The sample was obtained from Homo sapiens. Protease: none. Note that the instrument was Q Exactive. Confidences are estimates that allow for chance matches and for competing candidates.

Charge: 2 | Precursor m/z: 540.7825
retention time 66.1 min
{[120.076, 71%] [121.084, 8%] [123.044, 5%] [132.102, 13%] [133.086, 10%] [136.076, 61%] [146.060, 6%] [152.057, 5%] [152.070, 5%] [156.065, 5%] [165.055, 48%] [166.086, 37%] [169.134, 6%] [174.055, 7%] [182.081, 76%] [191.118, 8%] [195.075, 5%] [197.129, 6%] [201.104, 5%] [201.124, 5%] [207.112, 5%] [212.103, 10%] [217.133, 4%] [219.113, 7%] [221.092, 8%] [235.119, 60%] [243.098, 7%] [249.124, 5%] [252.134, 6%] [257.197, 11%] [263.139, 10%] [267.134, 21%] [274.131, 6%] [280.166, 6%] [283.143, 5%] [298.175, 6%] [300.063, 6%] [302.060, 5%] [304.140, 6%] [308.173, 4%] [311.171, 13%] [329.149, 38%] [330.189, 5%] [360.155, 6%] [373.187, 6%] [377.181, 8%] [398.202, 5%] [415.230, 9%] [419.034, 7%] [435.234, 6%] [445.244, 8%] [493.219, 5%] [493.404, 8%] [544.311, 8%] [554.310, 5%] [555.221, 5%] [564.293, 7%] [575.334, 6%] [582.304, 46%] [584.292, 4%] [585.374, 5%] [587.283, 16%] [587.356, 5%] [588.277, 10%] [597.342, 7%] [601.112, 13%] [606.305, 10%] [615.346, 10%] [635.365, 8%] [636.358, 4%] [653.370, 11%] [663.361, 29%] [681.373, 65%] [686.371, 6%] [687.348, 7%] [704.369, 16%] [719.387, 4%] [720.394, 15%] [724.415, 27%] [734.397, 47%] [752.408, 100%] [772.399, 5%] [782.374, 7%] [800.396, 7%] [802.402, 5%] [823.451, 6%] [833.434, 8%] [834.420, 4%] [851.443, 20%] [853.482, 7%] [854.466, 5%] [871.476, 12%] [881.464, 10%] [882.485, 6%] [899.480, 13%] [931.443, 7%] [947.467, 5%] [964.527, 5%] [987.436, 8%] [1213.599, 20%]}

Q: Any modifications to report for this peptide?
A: The answer is no.

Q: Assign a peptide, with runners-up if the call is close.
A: HPSLFVAFY
How sure: firm
Also possible: nothing close

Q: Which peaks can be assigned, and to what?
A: 136.076 (immonium Y), 182.081 (y1), 191.118 (AF-CO internal), 201.124 (SL internal), 219.113 (AF internal), 235.119 (b2), 280.166 (PSL-H2O internal), 298.175 (PSL internal), 304.140 (b3-H2O), 329.149 (y2), 435.234 (b4), 445.244 (PSLF internal), 544.311 (PSLFV internal), 554.310 (a5), 564.293 (b5-H2O), 582.304 (b5), 615.346 (PSLFVA internal), 663.361 (b6-H2O), 681.373 (b6), 724.415 (a7), 734.397 (b7-H2O), 752.408 (b7), 871.476 (a8), 881.464 (b8-H2O), 899.480 (b8)